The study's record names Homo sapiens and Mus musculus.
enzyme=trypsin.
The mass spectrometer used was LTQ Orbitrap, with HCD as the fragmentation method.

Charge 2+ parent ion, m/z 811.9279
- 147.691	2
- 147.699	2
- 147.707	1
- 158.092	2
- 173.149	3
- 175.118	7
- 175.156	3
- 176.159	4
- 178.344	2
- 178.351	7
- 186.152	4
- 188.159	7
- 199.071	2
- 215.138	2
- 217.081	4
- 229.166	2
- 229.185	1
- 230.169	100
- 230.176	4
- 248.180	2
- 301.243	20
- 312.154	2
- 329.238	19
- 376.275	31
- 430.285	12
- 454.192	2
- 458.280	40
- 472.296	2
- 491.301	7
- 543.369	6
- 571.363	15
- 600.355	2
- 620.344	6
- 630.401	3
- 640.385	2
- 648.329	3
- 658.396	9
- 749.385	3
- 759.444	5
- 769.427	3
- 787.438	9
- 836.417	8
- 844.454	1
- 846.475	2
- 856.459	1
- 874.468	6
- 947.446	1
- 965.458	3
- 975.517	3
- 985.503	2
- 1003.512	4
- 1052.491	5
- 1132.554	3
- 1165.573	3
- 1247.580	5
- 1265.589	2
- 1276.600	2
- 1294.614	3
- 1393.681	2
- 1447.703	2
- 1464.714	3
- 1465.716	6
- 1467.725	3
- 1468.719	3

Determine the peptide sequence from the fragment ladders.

The precursor is at m/z 811.9279, its charge is 2+, and its neutral mass is 1621.841 Da.

y series (read from the C-terminus; start 19.018, water plus a proton):
y1 376.275: +357.257 = K(+229.16)
y2 491.301: +115.026 = D
y3 620.344: +129.043 = E
y4 749.385: +129.041 = E
y5 836.417: +87.032 = S
y6 965.458: +129.041 = E
y7 1052.491: +87.033 = S
y8 1165.573: +113.082 = L/I
y9 1294.614: +129.041 = E
From the end of the y ladder to the whole peptide (MH+): 328.23 = V with the terminal +229.16

b ladder as read from the N-terminus, with a proton (1.007) as the base:
b1 329.238: +328.231 = V with the terminal +229.16
b2 458.280: +129.042 = E
b3 571.363: +113.083 = L/I
b4 658.396: +87.033 = S
b5 787.438: +129.042 = E
b6 874.468: +87.030 = S
b7 1003.512: +129.044 = E
b8 1132.554: +129.042 = E
b9 1247.580: +115.026 = D
Interval from the last b ion to the full peptide (MH+ less H2O): 357.26 = K(+229.16)

For the matched peptide, [TMT6plex]-VELSESEEDK[TMT6plex], the calculated mass is 1621.845 Da. Caveat: nothing in these steps tells L from I.

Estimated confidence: almost certain
Labelled peaks:
  199.071 internal SE-H2O
  217.081 internal SE
  230.169 intact tag
  301.243 a1
  329.238 b1
  376.275 y1
  430.285 a2
  458.280 b2
  491.301 y2
  543.369 a3
  571.363 b3
  620.344 y3
  630.401 a4
  640.385 b4-H2O
  658.396 b4
  749.385 y4
  759.444 a5
  769.427 b5-H2O
  787.438 b5
  836.417 y5
  846.475 a6
  856.459 b6-H2O
  874.468 b6
  947.446 y6-H2O
  965.458 y6
  975.517 a7
  985.503 b7-H2O
  1003.512 b7
  1052.491 y7
  1132.554 b8
  1165.573 y8
  1247.580 b9
  1276.600 y9-H2O
  1294.614 y9